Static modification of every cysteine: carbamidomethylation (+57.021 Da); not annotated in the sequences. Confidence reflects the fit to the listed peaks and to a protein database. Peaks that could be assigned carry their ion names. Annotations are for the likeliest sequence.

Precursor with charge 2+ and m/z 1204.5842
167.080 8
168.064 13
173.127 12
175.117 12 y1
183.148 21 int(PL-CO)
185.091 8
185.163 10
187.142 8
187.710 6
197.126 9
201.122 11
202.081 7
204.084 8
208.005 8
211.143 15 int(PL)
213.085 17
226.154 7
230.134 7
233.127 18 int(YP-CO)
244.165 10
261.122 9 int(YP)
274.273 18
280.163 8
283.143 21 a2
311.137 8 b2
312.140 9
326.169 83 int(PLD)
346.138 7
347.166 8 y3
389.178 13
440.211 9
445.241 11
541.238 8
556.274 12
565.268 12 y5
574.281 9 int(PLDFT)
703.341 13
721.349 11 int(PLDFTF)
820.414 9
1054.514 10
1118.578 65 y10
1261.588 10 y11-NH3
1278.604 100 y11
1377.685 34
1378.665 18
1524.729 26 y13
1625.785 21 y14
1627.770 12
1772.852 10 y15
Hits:
* FYPLDFTFVCPTEIIAFGDR, probability 99%
Mass error: -0.8 ppm
Bonds covered: 9 of 19
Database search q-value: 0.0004
Organism: Mus musculus
Precursor neutral mass: 2407.154 Da
Residues the ladder does not order: F1-Y2, P3-D5, F8-V9, P11-I15, A16-F17, G18-D19

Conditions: The sample material stems from Mus musculus. The study examines how loss of the IQ-motif protein IQCN causes sperm head defects and fertilization failure. Calmodulin was immunoprecipitated from testes of wild-type and Iqcn knockout mice (two per group) and co-precipitated proteins were quantified label-free by LC-MS to find calmodulin-binding proteins altered by IQCN loss. Conditions of this sample: strain: C57BL/6J; material: testis; time: 8 weeks of age; extract: calmodulin immunoprecipitation eluate. The protease here was trypsin. Spectra were acquired on Q Exactive HF. Fragment peaks have been charge-reduced to 1+ wherever their charge could be determined.